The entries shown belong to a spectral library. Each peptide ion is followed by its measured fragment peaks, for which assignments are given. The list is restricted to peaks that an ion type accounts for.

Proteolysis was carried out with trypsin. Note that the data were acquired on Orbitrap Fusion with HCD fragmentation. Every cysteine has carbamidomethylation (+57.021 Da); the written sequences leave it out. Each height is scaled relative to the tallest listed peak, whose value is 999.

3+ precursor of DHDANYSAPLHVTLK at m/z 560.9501
147.113	308	y1
173.128	80	int. VT-CO
183.149	139	int. PL-CO
187.144	92	int. TL-CO
197.128	80	int. TL-H2O
201.123	106	int. VT
211.144	72	int. PL
215.139	77	int. TL
225.098	72	a2
253.093	388	b2
260.197	111	y2
299.189	93	y5 2+
348.203	104	int. PLH
361.245	141	y3
368.120	125	b3
393.146	120	b7-H2O 2+
404.258	683	y7 2+
439.157	102	b4
447.271	122	int. PLHV
460.313	146	y4
548.319	94	int. PLHVT
553.200	337	b5
597.372	373	y5
661.403	86	int. PLHVTL
710.456	185	y6
716.263	230	b6
785.284	168	b7-H2O
803.295	105	b7
807.508	999	y7
856.321	82	b8-H2O
874.331	101	b8
878.545	209	y8
965.577	151	y9
P(correct): 99%

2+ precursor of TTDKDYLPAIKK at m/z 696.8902
129.102	999	y1-H2O
130.086	214	y1-NH3
136.075	264	imm. Y
147.112	309	y1
175.107	71	a2
185.092	78	b2-H2O
203.102	86	b2
257.197	55	y2-H2O
275.207	263	y2
282.181	101	int. LPA
388.292	63	y3
410.277	70	int. PAIK
538.328	54	y9 2+
556.381	297	y5
561.253	71	b5
669.466	60	y6
724.313	59	b6
832.528	117	y7
837.397	110	b7
947.555	191	y8
1005.484	71	b9
1118.563	125	b10
1190.676	70	y10
P(correct): 99%

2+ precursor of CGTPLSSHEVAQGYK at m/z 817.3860
136.075	631	imm. Y
147.112	999	y1
218.059	327	b2
282.144	177	int. EVA-H2O
300.154	393	int. EVA
310.175	254	y2
319.106	882	b3
367.197	387	y3
566.291	313	y5
658.334	466	y12 2+
658.836	533	y12 2+ M+1
665.357	232	y6
794.403	190	y7
808.875	262	parent-NH3 2+
931.459	235	y8
1105.521	578	y10
1315.663	620	y12
P(correct): 99%